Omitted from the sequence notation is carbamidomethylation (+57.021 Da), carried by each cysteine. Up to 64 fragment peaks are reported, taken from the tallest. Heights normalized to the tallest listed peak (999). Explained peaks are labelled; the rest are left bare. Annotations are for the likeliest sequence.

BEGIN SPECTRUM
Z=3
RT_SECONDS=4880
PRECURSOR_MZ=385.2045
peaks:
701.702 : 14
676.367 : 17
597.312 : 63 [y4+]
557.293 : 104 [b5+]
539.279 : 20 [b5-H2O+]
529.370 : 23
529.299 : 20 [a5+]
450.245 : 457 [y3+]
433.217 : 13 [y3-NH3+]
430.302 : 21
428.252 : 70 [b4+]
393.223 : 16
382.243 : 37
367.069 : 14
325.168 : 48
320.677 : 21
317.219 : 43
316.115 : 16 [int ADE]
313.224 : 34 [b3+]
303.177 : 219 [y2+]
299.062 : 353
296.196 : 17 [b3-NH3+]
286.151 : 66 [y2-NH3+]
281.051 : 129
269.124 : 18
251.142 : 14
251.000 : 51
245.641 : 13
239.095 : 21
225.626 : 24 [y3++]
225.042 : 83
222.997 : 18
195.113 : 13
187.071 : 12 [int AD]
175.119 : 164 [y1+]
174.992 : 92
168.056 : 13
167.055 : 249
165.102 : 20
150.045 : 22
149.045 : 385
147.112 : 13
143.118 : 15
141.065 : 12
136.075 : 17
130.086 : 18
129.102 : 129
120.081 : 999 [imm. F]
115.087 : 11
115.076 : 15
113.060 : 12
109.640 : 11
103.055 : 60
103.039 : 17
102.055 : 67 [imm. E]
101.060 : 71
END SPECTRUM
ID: KLADEFFQR (99%)
PTMs: none | Error: -0.9 ppm | Matched intensity: 52% | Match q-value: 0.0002 | Measured neutral mass: 1152.592 Da | Order not fixed by the main ion series: K1-A3

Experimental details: Protease for the digest: trypsin. The measurements used Q Exactive HF as the mass spectrometer and HCD for fragmentation.